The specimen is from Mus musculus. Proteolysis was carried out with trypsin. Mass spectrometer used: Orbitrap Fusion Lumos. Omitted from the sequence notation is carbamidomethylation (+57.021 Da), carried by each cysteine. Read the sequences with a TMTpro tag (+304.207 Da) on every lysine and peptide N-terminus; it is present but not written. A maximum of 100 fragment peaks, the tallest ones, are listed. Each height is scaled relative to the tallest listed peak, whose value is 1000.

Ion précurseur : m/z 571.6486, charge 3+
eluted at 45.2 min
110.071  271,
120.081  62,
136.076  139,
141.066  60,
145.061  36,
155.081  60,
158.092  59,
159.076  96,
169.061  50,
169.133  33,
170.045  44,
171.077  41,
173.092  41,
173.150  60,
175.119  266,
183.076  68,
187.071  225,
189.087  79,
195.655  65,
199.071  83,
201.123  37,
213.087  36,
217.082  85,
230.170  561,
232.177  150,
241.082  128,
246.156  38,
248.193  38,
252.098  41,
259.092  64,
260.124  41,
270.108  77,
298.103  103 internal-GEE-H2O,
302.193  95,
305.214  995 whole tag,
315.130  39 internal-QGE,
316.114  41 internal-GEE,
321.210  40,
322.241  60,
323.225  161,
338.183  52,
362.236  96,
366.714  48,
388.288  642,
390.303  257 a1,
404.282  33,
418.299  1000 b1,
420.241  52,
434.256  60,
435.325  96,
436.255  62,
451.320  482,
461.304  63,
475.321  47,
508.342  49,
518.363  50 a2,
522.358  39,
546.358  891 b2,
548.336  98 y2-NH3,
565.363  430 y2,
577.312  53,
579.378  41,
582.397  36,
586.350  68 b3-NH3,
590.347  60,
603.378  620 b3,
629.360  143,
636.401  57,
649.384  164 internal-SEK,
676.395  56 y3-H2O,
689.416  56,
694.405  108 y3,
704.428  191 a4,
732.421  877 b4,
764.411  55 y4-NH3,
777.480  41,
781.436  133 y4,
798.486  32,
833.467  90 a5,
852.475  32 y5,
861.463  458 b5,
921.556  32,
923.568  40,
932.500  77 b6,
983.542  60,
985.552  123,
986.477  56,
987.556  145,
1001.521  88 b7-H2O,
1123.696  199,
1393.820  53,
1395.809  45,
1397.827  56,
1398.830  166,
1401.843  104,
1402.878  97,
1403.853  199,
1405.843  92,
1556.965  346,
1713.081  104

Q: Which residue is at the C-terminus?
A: Asparagine, N.

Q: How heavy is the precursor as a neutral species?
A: Neutral mass: 1711.924 Da; formula: (m/z − 1.00728) × 3.

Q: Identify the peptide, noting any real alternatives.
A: IQGEEASEKN (0.99)

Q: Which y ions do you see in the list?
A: y2, y3, y4 and y5.

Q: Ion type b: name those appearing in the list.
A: b1, b2, b3, b4, b5 and b6.